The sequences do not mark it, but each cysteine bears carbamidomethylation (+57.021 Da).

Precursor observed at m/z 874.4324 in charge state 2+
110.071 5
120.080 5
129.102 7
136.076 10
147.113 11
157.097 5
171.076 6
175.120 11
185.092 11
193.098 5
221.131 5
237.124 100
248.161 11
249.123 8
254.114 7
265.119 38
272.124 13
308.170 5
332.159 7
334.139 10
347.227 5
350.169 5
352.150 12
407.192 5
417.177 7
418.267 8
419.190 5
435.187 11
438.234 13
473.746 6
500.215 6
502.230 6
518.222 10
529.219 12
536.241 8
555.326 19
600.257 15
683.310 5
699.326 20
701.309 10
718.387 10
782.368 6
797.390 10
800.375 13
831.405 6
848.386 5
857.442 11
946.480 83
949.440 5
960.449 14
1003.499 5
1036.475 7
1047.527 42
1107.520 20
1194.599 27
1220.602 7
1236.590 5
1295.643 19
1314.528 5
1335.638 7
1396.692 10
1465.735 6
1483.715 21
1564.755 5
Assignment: TYSTTFTPMYHAVTK
Estimated confidence: 0.90
Other contenders: nothing close
Mods: none | Chemical formula: C80H118N18O24S | Monoisotopic mass: 1746.8287 Da | Precursor mass error: +12.3 ppm | Matched intensity: 70% | Order taken from the database: T1-Y2, P8-M9
Fragment matches:
110.071 5 imm H
120.080 5 imm F
129.102 7 y1-H2O
136.076 10 imm Y
147.113 11 y1
157.097 5 unknown
171.076 6 unknown
175.120 11 unknown
185.092 11 unknown
193.098 5 unknown
221.131 5 unknown
237.124 100 a2
248.161 11 y2
249.123 8 int TF
254.114 7 unknown
265.119 38 b2
272.124 13 unknown
308.170 5 int HAV
332.159 7 int TTF-H2O
334.139 10 b3-H2O
347.227 5 y3
350.169 5 int TTF
352.150 12 b3
407.192 5 unknown
417.177 7 unknown
418.267 8 y4
419.190 5 unknown
435.187 11 b4-H2O
438.234 13 unknown
473.746 6 y8 2+
500.215 6 unknown
502.230 6 unknown
518.222 10 unknown
529.219 12 int PMYH
536.241 8 b5-H2O
555.326 19 y5
600.257 15 int PMYHA
683.310 5 b6-H2O
699.326 20 int PMYHAV
701.309 10 b6
718.387 10 y6
782.368 6 unknown
797.390 10 unknown
800.375 13 unknown
831.405 6 y7-H2O
848.386 5 unknown
857.442 11 unknown
946.480 83 y8
949.440 5 unknown
960.449 14 unknown
1003.499 5 unknown
1036.475 7 unknown
1047.527 42 y9
1107.520 20 unknown
1194.599 27 y10
1220.602 7 unknown
1236.590 5 unknown
1295.643 19 y11
1314.528 5 unknown
1335.638 7 unknown
1396.692 10 y12
1465.735 6 unknown
1483.715 21 y13
1564.755 5 unknown

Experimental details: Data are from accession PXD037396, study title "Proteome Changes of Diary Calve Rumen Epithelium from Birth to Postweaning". The biological material was derived from Bos taurus. Experimental condition: strain: Holstein; material: rumen epithelium. The digesting enzyme was trypsin. Recorded with HCD fragmentation (instrument: Q Exactive HF).